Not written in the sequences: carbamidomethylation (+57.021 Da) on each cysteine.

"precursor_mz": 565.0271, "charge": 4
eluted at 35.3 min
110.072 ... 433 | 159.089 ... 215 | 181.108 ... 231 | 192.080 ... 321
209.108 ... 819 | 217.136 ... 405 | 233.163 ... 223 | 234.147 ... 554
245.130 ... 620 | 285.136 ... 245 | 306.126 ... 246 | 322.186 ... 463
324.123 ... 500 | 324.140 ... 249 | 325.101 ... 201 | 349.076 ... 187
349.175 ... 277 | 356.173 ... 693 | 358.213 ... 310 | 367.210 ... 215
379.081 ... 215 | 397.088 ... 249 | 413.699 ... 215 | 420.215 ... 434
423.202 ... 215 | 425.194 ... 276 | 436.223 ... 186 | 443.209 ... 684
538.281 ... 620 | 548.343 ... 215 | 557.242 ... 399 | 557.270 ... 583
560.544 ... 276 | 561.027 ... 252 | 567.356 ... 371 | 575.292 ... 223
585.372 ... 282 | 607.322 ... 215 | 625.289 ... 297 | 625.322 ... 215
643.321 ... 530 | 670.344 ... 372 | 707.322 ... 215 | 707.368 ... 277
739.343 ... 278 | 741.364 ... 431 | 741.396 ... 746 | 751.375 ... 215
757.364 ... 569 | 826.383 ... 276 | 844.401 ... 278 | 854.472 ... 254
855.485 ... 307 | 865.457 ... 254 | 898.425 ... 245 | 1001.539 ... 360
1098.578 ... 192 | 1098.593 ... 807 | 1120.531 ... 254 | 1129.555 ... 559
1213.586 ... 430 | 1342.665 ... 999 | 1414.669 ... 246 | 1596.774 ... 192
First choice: AHFSISNSAEDPFIAIHADSK (prob. 99%)
PTMs: none; Theoretical neutral mass: 2256.0811 Da; Error: -0.8 ppm; Matched intensity: 57%; Cleavages seen: 16 of 20; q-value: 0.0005
Peak labels:
1342.665,y12
1098.593,y10
741.396,y7
356.173,b3
443.209,b4
245.130,internal PF
538.281,b5-H2O
557.270,y5
757.364,b7
234.147,y2
643.321,b6
322.186,internal AIH
420.215,y4
110.072,Imm-H
217.136,internal PF-CO
670.344,y6
1001.539,y9
358.213,internal PFI
739.343,b7-H2O
844.401,b8
349.175,y3
707.368,y13^2+
425.194,b4-H2O
826.383,b8-H2O
854.472,y8
285.136,internal HF
181.108,a2
607.322,y11^2+
413.699,b8-H2O^2+
1596.774,y15-H2O

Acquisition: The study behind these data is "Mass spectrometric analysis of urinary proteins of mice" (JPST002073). Source organism: Mus musculus. Sample details: material: urine. For digestion, trypsin was used. Recorded on TripleTOF 5600.